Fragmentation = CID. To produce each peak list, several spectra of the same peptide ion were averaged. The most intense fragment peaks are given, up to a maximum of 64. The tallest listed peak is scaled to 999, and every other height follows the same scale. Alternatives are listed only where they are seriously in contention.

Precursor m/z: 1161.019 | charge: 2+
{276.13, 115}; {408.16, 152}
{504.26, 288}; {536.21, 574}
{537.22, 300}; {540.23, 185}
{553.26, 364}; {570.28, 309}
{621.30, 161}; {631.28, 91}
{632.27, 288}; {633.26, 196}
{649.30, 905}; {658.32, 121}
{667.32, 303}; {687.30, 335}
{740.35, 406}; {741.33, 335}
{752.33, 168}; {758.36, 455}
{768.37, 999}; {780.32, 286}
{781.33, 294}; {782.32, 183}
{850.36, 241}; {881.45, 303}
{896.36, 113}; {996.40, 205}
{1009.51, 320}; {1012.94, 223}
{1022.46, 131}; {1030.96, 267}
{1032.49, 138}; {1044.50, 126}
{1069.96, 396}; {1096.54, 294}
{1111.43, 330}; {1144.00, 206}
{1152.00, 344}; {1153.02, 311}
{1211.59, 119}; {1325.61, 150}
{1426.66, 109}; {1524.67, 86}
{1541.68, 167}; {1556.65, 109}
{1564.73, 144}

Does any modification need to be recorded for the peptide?
No, there is none to report.

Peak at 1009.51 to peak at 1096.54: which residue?
The peaks are 87.03 apart, matching serine (S) with residue mass 87.03.

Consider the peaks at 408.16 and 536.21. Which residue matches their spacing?
The step is 128.05; glutamine (Q) has residue mass 128.06 and matches it.

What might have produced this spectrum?
EMFQIMDTDNSGAITYDELK, almost certain

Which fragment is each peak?
768.37	y6
649.30	b5
536.21	b4
1152.00	precursor-H2O^2
1111.43	b9
1009.51	y9
881.45	y7
667.32	y5
1096.54	y10
632.27	b5-NH3
504.26	y4
780.32	b6
1030.96	y18^2
996.40	b8
752.33	a6
1541.68	y14
621.30	a5
408.16	b3
1325.61	y12
1022.46	y18-NH3^2
1426.66	y13
631.28	b5-H2O
1524.67	y14-NH3